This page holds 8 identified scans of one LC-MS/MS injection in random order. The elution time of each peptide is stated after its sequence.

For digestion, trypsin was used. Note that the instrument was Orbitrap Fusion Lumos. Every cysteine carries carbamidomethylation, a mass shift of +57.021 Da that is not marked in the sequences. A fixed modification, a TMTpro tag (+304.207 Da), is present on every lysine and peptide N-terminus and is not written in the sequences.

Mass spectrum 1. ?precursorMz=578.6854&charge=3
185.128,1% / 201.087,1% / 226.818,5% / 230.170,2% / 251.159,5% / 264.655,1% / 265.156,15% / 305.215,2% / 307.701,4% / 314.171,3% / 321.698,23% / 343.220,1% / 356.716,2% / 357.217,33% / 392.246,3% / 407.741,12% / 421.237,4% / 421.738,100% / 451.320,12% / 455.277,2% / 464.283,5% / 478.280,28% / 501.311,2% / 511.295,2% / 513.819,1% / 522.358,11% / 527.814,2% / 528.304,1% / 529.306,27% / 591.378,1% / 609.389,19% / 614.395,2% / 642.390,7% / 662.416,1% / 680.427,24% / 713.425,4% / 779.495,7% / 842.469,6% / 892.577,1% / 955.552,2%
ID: SHLAELVASAK
Confidence in the match: very high
Fragment ions:
ion	m/z
internal-LA	185.128
internal-AE	201.087
b2++	265.156
tag ion	305.215
internal-LAE	314.171
b3++	321.698
b4++	357.217
b1	392.246
b5++	421.738
y1	451.320
b6++	478.280
a2	501.311
b2-H2O	511.295
y2	522.358
b7++	527.814
b2	529.306
y3-H2O	591.378
y3	609.389
a3	614.395
b3	642.390
y4-H2O	662.416
y4	680.427
b4	713.425
y5	779.495
b5	842.469
y6	892.577
b6	955.552
RT: 64.2 min

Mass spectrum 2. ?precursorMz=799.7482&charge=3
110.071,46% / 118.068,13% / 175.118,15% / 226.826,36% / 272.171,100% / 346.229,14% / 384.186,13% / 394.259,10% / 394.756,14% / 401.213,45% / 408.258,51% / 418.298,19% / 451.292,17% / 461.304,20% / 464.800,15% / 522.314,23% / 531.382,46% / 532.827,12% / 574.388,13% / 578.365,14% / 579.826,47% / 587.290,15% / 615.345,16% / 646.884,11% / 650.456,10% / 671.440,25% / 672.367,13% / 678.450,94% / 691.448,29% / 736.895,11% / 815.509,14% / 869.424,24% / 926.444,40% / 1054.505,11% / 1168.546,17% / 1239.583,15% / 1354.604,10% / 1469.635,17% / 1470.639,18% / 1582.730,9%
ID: LLFHLDDANQGPNAWPER
Confidence in the match: very high
Fragment ions:
ion	m/z
Imm-H	110.071
y1	175.118
y3-NH3	384.186
y3	401.213
b4++	408.258
b1	418.298
b5++	464.800
b6++	522.314
b2	531.382
b7++	579.826
y4	587.290
b8++	615.345
a3	650.456
b9++	672.367
b3	678.450
b4	815.509
y7	869.424
y8	926.444
y9	1054.505
y10	1168.546
y11	1239.583
y12	1354.604
y13	1469.635
y13 isotope	1470.639
y14	1582.730
RT: 80.5 min

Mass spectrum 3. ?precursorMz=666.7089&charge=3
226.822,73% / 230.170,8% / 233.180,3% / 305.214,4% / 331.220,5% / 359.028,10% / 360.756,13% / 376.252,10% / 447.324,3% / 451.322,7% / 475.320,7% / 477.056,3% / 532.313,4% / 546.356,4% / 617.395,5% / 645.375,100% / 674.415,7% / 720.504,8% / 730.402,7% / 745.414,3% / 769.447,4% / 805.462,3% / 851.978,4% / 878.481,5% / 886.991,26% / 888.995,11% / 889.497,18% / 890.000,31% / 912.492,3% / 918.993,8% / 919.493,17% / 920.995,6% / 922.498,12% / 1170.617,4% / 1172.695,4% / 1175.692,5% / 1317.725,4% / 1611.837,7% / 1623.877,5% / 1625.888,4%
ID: AVAAGMNPM(+15.99)DLKR
Confidence in the match: high
Could also be: AVAAGM(+15.99)NPMDLKR, very low
Same sequence; the site is what is uncertain.
Fragment ions for the leading candidate:
ion	m/z
tag ion	305.214
y3++	360.756
b1	376.252
a2	447.324
b2	475.320
b3	546.356
b4	617.395
p-CH4SO+++	645.375
b5	674.415
y3	720.504
b6	805.462
b12++	912.492
b7	919.493
y9-CH4SO	1317.725
RT: 58.2 min

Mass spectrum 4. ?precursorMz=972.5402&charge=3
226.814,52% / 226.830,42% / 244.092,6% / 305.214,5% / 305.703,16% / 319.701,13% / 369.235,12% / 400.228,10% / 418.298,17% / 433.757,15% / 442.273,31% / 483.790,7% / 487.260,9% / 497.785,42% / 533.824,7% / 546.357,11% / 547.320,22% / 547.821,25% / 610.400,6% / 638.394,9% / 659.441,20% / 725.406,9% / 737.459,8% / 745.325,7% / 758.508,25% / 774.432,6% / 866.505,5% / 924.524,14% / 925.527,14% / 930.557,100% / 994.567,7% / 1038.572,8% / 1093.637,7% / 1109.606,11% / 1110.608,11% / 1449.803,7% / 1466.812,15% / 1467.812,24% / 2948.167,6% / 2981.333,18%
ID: HPVVEQVLNEPFIANPLNLSPQR
Confidence in the match: very high
Fragment ions:
ion	m/z
tag ion	305.214
b3++	319.701
b4++	369.235
y3	400.228
b5++	433.757
b1	442.273
y4	487.260
b6++	497.785
b7++	547.320
b7++ isotope	547.821
a3	610.400
b3	638.394
b10++	725.406
b4	737.459
b5	866.505
y8	924.524
y8 isotope	925.527
b6	994.567
y9	1038.572
b7	1093.637
y10	1109.606
y10 isotope	1110.608
b10	1449.803
y13	1466.812
y13 isotope	1467.812
RT: 85.6 min

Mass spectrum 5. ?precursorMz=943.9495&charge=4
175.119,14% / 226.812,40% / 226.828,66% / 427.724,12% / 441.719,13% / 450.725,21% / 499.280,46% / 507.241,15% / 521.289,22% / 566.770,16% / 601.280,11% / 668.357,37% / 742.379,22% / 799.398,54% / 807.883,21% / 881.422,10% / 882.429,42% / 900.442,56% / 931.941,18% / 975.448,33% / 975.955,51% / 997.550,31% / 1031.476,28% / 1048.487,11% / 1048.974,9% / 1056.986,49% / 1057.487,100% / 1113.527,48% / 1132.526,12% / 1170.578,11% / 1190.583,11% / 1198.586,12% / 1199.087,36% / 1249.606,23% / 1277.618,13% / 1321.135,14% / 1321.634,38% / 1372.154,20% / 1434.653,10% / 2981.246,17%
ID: SEFMTMTSGTGLLYSTFSHYDDVRPGEVGQR
Confidence in the match: very high
Fragment ions:
ion	m/z
y1	175.119
y9++	499.280
b2	521.289
b3	668.357
y7	742.379
b4	799.398
y14++	807.883
y15++	881.422
b5-H2O	882.429
b5	900.442
y16++	931.941
y17++	975.448
y17++ isotope	975.955
y9	997.550
b6	1031.476
y18-NH3++	1048.487
y18++	1056.986
y18++ isotope	1057.487
y19++	1113.527
b7	1132.526
y21++	1198.586
y23++	1277.618
y24++	1321.135
y24++ isotope	1321.634
b11	1434.653
RT: 86.0 min

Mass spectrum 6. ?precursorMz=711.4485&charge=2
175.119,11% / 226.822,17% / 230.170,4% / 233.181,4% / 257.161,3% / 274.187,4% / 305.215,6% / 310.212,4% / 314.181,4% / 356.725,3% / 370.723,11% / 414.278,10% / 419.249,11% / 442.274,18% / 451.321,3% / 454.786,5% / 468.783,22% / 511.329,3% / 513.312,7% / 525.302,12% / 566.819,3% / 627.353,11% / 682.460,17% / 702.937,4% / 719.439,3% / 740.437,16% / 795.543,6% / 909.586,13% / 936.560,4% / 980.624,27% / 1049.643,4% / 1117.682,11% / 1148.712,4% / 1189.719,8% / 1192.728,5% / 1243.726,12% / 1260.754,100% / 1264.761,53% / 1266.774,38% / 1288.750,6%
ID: HANLPVLVVR
Confidence in the match: very high
Fragment ions:
ion	m/z
y1	175.119
y2-NH3	257.161
y2	274.187
tag ion	305.215
internal-LPV	310.212
a1	414.278
b5++	419.249
b1	442.274
b6++	468.783
b2	513.312
b3	627.353
y6	682.460
p-NH3++	702.937
b4	740.437
y7	795.543
y8	909.586
b6	936.560
y9	980.624
b7	1049.643
b8	1148.712
RT: 62.0 min

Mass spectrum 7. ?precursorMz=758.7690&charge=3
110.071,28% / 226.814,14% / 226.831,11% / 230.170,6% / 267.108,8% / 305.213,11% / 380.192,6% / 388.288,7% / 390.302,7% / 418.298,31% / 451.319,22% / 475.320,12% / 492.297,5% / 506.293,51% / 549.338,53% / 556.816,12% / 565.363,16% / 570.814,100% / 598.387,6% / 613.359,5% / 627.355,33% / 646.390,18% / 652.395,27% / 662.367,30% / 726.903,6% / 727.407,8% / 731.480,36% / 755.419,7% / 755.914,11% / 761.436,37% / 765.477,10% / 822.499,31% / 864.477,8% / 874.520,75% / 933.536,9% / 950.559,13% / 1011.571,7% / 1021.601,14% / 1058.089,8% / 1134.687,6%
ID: ELDVLHELAQGLSNK
Confidence in the match: high
Could also be: LEDVLHELAQGLSNK, very low
Two adjacent residues could be the other way round.
Fragment ions for the leading candidate:
ion	m/z
Imm-H	110.071
internal-HE	267.108
tag ion	305.213
internal-LHE	380.192
y1	451.319
b6++	506.293
y2	565.363
b7++	570.814
b8++	627.355
y3	652.395
b3	662.367
b10++	726.903
b10++ isotope	727.407
b11++	755.419
b11++ isotope	755.914
b4	761.436
y4	765.477
y5	822.499
y13++	864.477
b5	874.520
y6-NH3	933.536
y6	950.559
b6	1011.571
y7	1021.601
y8	1134.687
RT: 87.3 min

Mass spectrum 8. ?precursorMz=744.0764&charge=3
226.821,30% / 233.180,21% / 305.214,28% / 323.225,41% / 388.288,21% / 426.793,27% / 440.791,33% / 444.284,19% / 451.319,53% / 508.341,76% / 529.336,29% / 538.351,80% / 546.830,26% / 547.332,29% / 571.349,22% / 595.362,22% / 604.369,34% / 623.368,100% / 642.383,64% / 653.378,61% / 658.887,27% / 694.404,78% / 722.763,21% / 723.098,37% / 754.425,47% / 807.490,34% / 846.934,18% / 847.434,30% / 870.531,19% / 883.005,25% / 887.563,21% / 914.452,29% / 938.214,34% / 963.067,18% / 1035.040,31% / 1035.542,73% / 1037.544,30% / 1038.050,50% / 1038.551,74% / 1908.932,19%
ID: LRDVVIGMGACTDSK
Confidence in the match: very high
Fragment ions:
ion	m/z
tag ion	305.214
b5++	444.284
y1	451.319
b7++	529.336
y2	538.351
b9++	623.368
y3	653.378
b10++	658.887
y4	754.425
b13++	846.934
b13++ isotope	847.434
b5-NH3	870.531
b5	887.563
y5	914.452
RT: 67.4 min